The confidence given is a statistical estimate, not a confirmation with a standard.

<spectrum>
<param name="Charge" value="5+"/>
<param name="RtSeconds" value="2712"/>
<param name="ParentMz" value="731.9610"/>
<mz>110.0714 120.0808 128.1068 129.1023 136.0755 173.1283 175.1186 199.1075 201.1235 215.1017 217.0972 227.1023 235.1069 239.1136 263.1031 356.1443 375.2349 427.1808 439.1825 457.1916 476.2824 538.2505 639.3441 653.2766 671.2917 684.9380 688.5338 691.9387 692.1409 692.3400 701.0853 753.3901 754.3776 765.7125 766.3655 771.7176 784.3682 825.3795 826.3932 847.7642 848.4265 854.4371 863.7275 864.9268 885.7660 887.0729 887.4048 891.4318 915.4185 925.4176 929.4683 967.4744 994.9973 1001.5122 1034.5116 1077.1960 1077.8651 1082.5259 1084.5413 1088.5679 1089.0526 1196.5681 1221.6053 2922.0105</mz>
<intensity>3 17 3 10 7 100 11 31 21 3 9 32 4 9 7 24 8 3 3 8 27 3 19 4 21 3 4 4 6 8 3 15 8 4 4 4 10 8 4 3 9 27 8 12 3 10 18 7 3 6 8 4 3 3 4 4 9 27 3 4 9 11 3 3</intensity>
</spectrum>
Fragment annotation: y1 +R = 175.1186, y3 +TV = 375.2349, y4 +T = 476.2824, y5 +Y = 639.3441, y6 +N = 753.3901, y7 +T = 854.4371, y9 +PM = 1082.5259, y10 +N = 1196.5681, y17^3+ = 692.3400, y19^3+ +HT = 771.7176, y20^2+ +E = 1221.6053, y21^3+ +V = 847.7642, y22^3+ +M = 891.4318, y24^3+ +DL = 967.4744, y27^3+ +ETV = 1077.1960, y29^5+ +PE = 691.9387, b2 +SL = 201.1235, y14-17^2+ = 848.4265, b5-18 = 538.2505, a2 = 173.1283, internal PE-28 = 199.1075, internal VD = 215.1017, internal SF-18 = 217.0972, internal PE = 227.1023, internal SF = 235.1069, internal HT = 239.1136, internal PEE = 356.1443, internal PEET = 457.1916, internal PEETVD = 671.2917, Imm-H = 110.0714, Imm-F = 120.0808, Imm-Y = 136.0755, y29^5+ isotope = 692.1409
Sequence: SLPEETVDLMVEHTSFKEMKKNPMTNYTTVR, probability 0.99
Mods: none; Calculated mass: 3654.7732 Da; Intensity explained: 73%; Protein: Sulfotransferase 1A2 (SULT1A2, P50226); Protein's organism: Homo sapiens; Neutral mass: 3654.769 Da

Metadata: The sample derives from Homo sapiens. Peptides were produced with trypsin as the protease. Fragmentation = HCD.